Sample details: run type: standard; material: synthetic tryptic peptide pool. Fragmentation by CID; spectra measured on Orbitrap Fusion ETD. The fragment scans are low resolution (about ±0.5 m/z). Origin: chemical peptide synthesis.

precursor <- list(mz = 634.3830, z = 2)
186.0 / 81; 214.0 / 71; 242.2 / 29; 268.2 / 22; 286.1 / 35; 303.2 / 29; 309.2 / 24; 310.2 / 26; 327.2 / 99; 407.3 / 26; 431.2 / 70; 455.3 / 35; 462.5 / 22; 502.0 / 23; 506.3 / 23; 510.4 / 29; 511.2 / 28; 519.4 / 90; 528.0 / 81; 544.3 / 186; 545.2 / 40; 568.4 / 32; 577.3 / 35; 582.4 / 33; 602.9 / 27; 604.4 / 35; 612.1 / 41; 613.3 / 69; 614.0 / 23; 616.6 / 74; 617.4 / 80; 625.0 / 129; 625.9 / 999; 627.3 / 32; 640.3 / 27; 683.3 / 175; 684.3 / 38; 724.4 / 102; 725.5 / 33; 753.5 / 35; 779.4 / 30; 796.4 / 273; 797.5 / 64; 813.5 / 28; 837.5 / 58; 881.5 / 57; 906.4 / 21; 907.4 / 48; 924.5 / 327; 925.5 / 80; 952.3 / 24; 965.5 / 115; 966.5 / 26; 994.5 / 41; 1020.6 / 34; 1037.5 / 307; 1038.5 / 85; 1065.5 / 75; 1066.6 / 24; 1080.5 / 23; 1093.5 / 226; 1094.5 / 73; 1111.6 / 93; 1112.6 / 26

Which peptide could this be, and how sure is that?
NVLQLRLQQR
Conf.: confident, 99%

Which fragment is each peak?
* 186.0 = a2
* 214.0 = b2
* 286.1 = y2-NH3
* 303.2 = y2
* 309.2 = b3-H2O
* 310.2 = b3-NH3
* 327.2 = b3
* 407.3 = y6^2
* 431.2 = y3
* 455.3 = b4
* 528.0 = y8^2
* 544.3 = y4
* 545.2 = y4 iso1
* 568.4 = b5
* 577.3 = y9^2
* 625.9 = parent-H2O^2
* 683.3 = y5-NH3
* 684.3 = y5-NH3 iso1
* 724.4 = b6
* 725.5 = b6 iso1
* 796.4 = y6-NH3
* 797.5 = y6-NH3 iso1
* 813.5 = y6
* 837.5 = b7
* 924.5 = y7-NH3
* 925.5 = y7-NH3 iso1
* 965.5 = b8
* 966.5 = b8 iso1
* 1037.5 = y8-NH3
* 1038.5 = y8-NH3 iso1
* 1065.5 = a9
* 1093.5 = b9
* 1094.5 = b9 iso1

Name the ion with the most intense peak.
That peak, m/z 625.9, is parent-H2O^2: the whole peptide after loss of water.

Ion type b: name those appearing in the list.
b2, b3, b4, b5, b6, b7, b8 and b9.